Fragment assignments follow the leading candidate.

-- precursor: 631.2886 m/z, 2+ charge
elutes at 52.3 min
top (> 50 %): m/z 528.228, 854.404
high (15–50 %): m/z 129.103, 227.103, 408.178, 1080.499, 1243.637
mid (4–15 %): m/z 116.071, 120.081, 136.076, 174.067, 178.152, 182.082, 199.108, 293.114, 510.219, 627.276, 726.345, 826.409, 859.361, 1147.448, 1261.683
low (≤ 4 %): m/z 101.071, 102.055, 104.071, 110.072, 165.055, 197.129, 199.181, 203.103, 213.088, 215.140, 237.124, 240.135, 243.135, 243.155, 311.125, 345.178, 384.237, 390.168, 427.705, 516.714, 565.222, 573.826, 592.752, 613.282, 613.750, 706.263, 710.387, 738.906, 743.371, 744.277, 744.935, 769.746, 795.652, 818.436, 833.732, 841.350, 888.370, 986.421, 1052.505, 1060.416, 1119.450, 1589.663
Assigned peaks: imm. Q (101.071), imm. E (102.055), imm. Y (136.076), y1 (182.082), internal-PE-CO (199.108), b2 (213.088), internal-PE (227.103), y2-H2O (293.114), y2 (311.125), internal-RVQ (384.237), y3-H2O (390.168), y3 (408.178), b7²⁺ (427.705), b5 (627.276), b6 (726.345), a7 (826.409), b7 (854.404), a9 (1052.505), b9 (1080.499)
Match: [Gln->pyro-Glu]-QTEERVQPEY
Chance of being right: 99%
Modified residues: cyclisation to pyroglutamate on the N-terminus | Elemental formula: C54H80N14O21 | Precursor error: +0.3 ppm | Matched intensity: 53% | Bond coverage: 6 of 9 | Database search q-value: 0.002 | Taxon: Homo sapiens | Observed mass: 1260.563 Da

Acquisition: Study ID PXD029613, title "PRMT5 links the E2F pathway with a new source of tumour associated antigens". This sample is of Homo sapiens origin. Experimental condition: strain: HCT116; material: colon cancer cells. The peptides were measured without protease digestion. Measured on Orbitrap Fusion Lumos.